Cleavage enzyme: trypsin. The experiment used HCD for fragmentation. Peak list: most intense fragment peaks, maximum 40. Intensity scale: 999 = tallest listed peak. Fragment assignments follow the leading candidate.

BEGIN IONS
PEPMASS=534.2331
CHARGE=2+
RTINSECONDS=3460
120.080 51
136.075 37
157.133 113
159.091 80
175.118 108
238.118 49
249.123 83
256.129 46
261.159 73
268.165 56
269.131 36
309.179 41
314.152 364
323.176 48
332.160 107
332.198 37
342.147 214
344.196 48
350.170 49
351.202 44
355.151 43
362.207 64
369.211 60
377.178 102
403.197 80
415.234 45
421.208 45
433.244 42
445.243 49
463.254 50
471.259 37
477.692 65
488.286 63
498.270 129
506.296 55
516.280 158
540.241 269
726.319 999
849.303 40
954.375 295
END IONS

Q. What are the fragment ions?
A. {"y5": 726.319, "a2": 314.152, "y6": 954.375, "y4": 540.241, "b2": 342.147, "y1": 175.118, "y3": 377.178, "immonium W": 159.091, "y6^2": 477.692, "y5-NH3^2": 355.151, "immonium Y": 136.075}

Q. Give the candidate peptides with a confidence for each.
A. LC(+125.05)WYSDR
Confidence: confident, 99%

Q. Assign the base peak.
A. That peak, m/z 726.319, is y5: the last 5 residues (WYSDR), charge 1+.

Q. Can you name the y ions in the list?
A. y1, y3, y4, y5 and y6.